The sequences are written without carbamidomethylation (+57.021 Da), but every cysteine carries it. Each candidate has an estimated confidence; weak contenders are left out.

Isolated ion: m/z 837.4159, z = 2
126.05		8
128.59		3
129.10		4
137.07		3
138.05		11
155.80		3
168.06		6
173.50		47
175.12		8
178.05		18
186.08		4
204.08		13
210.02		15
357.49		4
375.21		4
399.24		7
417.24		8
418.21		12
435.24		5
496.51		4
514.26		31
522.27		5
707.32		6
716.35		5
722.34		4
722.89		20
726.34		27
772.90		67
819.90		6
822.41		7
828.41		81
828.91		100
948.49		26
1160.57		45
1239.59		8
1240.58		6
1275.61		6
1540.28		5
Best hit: ELRDPDNAQISPYR
How sure: 99%
Modified residues: none
Precursor mass error: +0.2 ppm
Protein match: Caspase-8 (Casp8, O89110)
Species: Mus musculus
Observed mass: 1672.817 Da
Order not shown by the fragments: P5-D6, N7-I10, P12-Y13
Peak assignments: 175.12 (y1), 399.24 (b3), 418.21 (y3-NH3), 435.24 (y3), 514.26 (b4), 522.27 (y4), 716.35 (y12²⁺), 726.34 (b6), 772.90 (y13²⁺), 828.41 (prec-H2O²⁺), 828.91 (prec-NH3²⁺), 948.49 (y8), 1160.57 (y10), 1239.59 (b11), 1275.61 (y11)

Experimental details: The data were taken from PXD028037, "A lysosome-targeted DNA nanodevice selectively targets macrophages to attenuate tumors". Sample: Mus musculus. Digestion of the proteins employed trypsin. The mass spectrometer used was Orbitrap Fusion Lumos, with HCD as the fragmentation method.